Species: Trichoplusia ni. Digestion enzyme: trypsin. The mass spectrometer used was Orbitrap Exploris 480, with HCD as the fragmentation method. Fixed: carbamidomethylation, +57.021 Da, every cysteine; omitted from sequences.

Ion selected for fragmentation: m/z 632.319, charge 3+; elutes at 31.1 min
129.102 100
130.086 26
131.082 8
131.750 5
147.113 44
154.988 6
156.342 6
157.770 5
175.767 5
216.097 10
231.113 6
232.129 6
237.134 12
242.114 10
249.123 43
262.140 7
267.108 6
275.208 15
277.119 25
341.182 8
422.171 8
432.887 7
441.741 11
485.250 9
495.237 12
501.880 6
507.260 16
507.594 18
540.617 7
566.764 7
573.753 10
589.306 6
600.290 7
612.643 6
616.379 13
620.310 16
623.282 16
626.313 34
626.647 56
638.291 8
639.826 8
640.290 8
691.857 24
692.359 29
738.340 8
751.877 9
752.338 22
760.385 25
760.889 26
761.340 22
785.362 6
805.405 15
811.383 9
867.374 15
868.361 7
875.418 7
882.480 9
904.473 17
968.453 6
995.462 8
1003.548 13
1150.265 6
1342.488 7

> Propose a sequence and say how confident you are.
EFVHSQGLDHEQNVKK (prob. 0.99)

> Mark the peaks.
y1-H2O: 129.102
y1-NH3: 130.086
y1: 147.113
internal-SQ: 216.097
internal-VH: 237.134
a2: 249.123
internal-HE: 267.108
y2: 275.208
b2: 277.119
y7++: 441.741
b4-H2O: 495.237
y13+++: 507.260
y13+++ M+1: 507.594
b10-H2O++: 566.764
y15+++: 589.306
y5: 616.379
p-H2O+++: 626.313
p-NH3+++: 626.647
y11-NH3++: 639.826
b11++: 640.290
y12++: 691.857
y12++ M+1: 692.359
y13-NH3++: 751.877
b13-H2O++: 752.338
y13++: 760.385
y13++ M+1: 760.889
b13++: 761.340
b7: 785.362
y7: 882.480
b9-H2O: 995.462